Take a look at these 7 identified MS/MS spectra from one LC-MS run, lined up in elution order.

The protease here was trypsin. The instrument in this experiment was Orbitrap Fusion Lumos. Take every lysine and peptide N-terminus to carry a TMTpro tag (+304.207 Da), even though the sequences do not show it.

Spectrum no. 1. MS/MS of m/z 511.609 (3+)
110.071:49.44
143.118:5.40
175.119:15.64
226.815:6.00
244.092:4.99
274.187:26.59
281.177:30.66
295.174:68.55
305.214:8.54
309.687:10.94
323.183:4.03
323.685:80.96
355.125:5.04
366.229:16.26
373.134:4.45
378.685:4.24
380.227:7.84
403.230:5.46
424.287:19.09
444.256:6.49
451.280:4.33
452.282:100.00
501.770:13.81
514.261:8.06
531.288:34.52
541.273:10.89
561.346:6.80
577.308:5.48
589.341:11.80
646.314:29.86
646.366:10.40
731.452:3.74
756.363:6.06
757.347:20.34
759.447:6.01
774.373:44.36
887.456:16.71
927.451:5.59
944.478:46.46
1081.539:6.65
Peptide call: FHGLQDQEVR
ID confidence: 0.99
Other contenders: none
Modified residues: only the fixed ones
Matched intensity: 89%
Peaks accounted for:
ion	m/z
b1	452.28
b3(2+)	323.69
b2(2+)	295.17
immonium H	110.07
y8	944.48
y6	774.37
y4	531.29
y5	646.31
y2	274.19
y6-NH3	757.35
a1	424.29
y7	887.46
y1	175.12
b6(2+)	501.77
b2	589.34
y9(2+)	541.27
b3	646.37
whole tag	305.21
y4-NH3	514.26
b4(2+)	380.23
a2	561.35
y9	1081.54
b5(2+)	444.26
y6-H2O	756.36
b4	759.45
y8-NH3	927.45
y3	403.23
internal DQE-H2O	355.13
internal QD	244.09
internal DQE	373.13
y6-H2O(2+)	378.69
a4	731.45

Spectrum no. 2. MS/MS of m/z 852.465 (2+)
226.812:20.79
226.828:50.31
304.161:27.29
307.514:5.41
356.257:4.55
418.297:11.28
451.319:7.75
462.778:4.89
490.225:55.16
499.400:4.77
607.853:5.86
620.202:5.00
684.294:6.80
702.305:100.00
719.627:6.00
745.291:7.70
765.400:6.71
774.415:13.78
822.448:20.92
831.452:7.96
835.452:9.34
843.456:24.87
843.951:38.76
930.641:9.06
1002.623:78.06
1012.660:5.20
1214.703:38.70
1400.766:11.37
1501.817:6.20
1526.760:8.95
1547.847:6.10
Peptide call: IVLTRDPDGEER
ID confidence: 0.90
Other contenders: none
Modified residues: only the fixed ones
Matched intensity: 66%
Peaks accounted for:
ion	m/z
y6	702.31
b6	1002.62
y4	490.23
precursor-NH3(2+)	843.95
b8	1214.70
y2	304.16
precursor-H2O(2+)	843.46
b10	1400.77
b1	418.30
y6-H2O	684.29
b11(2+)	765.40
b8(2+)	607.85

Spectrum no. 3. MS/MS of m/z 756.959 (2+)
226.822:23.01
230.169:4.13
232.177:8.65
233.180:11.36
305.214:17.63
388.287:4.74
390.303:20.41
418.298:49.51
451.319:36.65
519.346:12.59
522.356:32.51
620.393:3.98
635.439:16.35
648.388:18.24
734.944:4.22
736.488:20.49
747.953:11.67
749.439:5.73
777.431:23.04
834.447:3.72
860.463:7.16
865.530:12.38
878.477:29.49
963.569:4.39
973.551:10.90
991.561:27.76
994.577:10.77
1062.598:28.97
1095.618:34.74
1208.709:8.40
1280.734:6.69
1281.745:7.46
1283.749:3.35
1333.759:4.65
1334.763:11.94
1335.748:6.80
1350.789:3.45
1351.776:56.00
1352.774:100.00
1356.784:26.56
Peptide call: ITEETLAK
ID confidence: 0.99
Other contenders: none
Modified residues: only the fixed ones
Matched intensity: 60%
Peaks accounted for:
ion	m/z
b1	418.30
y1	451.32
y7	1095.62
y2	522.36
b5	878.48
b7	1062.60
b6	991.56
b4	777.43
y4	736.49
a1	390.30
b3	648.39
whole tag	305.21
y3	635.44
b2	519.35
y5	865.53
precursor-H2O(2+)	747.95
b6-H2O	973.55
y6	994.58
b5-H2O	860.46
a4	749.44
a6	963.57
a3	620.39

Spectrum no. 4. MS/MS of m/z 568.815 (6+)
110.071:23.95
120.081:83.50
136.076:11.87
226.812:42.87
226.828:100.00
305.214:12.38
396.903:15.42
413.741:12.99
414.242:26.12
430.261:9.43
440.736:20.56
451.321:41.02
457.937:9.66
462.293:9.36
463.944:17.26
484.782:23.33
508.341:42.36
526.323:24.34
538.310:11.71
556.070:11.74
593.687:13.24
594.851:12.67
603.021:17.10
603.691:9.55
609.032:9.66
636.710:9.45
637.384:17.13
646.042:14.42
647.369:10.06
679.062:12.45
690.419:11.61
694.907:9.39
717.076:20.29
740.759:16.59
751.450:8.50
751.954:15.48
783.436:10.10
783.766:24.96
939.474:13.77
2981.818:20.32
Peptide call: GKEQHVTIPAHQVNAEFFEEGK
ID confidence: 0.90
Other contenders: none
Modified residues: only the fixed ones
Matched intensity: 43%
Peaks accounted for:
ion	m/z
immonium F	120.08
y2	508.34
y1	451.32
b16(3+) isotope	783.77
b4(2+)	526.32
immonium H	110.07
y3	637.38
b11(3+)	603.02
b5(3+)	396.90
b5(2+)	594.85
whole tag	305.21
b16(3+)	783.44
b7(2+)	694.91
b3(2+)	462.29
b8(2+)	751.45

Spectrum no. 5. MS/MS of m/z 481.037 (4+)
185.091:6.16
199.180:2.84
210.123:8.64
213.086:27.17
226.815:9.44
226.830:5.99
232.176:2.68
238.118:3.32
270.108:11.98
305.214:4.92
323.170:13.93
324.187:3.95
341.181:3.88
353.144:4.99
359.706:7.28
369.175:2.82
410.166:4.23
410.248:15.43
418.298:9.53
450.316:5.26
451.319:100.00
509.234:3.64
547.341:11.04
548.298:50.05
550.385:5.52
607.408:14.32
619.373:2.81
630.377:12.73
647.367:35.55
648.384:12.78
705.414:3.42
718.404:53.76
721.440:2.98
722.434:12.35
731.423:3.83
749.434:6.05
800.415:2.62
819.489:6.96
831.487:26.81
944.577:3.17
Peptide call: GADVALIGTPDGVK
ID confidence: 0.99
Other contenders: none
Modified residues: only the fixed ones
Matched intensity: 73%
Peaks accounted for:
ion	m/z
y1	451.32
b5	718.40
b3	548.30
b4	647.37
internal PD	213.09
b6	831.49
y5(2+)	410.25
y3	607.41
y4	722.43
internal PDG	270.11
y5	819.49
internal PD-CO	185.09
y2	550.39
whole tag	305.21
y4-NH3	705.41
b7	944.58
internal PDGV	369.18
a4	619.37

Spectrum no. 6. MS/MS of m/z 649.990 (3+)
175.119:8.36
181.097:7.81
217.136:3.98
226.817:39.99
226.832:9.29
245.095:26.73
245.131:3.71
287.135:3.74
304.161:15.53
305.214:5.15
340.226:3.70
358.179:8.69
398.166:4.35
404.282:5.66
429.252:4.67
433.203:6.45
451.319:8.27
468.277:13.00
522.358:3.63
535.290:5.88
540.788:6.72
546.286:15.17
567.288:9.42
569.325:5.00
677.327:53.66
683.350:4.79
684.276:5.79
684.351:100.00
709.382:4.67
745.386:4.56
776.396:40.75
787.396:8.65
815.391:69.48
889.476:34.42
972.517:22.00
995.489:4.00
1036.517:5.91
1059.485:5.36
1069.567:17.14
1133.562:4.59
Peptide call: YTDMPM(+15.99)LVMLEER
ID confidence: 0.99
Other contenders: none
Modified residues: oxidation on M6
Matched intensity: 81%
Peaks accounted for:
ion	m/z
b3	684.35
b4	815.39
y5	677.33
y6	776.40
y7	889.48
internal PM(+15.99)	245.10
y8-CH4SO	972.52
y9-CH4SO	1069.57
y2	304.16
y4	546.29
b1	468.28
y9(2+)	567.29
internal PM(+15.99)L	358.18
a4	787.40
y1	175.12
y3	433.20
y8	1036.52
y9-CH4SO(2+)	535.29
b6	1059.49
whole tag	305.21
b2	569.33
y9	1133.56
internal ML-CO	217.14
y2-NH3	287.14
internal ML	245.13

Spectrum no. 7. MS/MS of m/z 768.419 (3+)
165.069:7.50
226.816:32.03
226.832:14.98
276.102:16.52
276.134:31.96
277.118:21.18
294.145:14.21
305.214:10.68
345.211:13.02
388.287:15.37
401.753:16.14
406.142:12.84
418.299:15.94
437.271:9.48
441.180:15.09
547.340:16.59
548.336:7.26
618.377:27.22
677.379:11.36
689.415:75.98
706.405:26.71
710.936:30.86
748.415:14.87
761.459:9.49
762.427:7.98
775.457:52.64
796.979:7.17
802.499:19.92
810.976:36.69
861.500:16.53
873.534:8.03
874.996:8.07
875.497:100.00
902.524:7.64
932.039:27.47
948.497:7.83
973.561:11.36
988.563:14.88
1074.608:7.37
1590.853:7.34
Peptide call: IEAALADKEAELM(+15.99)QF
ID confidence: 0.99
Other contenders: none
Modified residues: oxidation on M13
Matched intensity: 71%
Peaks accounted for:
ion	m/z
b11(2+)	875.50
b4	689.42
b9(2+)	775.46
b10(2+)	810.98
y2-H2O	276.13
b8(2+)	710.94
b12(2+)	932.04
b3	618.38
y2-NH3	277.12
b5	802.50
b2	547.34
internal M(+15.99)Q	276.10
b1	418.30
y3	441.18
b7	988.56
internal ADKE	748.42
y2	294.15
internal DKE	677.38
whole tag	305.21
b6	873.53
internal KEAE	762.43
internal DK	548.34